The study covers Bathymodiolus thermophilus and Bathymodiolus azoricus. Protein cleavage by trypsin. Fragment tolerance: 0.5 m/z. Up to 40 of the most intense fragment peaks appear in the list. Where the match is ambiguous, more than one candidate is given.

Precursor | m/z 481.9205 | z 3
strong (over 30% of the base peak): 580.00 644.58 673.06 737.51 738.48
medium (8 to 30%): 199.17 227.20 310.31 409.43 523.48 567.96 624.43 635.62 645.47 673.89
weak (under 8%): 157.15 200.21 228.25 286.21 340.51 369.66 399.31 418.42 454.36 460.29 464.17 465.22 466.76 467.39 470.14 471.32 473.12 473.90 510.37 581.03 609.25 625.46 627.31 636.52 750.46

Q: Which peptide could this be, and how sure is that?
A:
1. VGEILDAHGLEYK (prob. 99%)

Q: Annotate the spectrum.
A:
b_2 157.15
b_3 286.21
y_2 310.31
b_4 399.31
y_7++ or b_8-H2O++ 409.43
b_8++ 418.42
y_8++ 466.76
y_9++ 523.48
b_11++ 567.96
y_10++ 580.00
b_6 627.31
y_11-H2O++ 635.62
y_11++ 644.58
y_12++ 673.06

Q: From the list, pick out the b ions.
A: b2, b3, b4, b6, b8 and b11.

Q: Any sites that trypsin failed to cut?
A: The peptide contains none.

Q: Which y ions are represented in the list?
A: y2, y8, y9, y10, y11 and y12.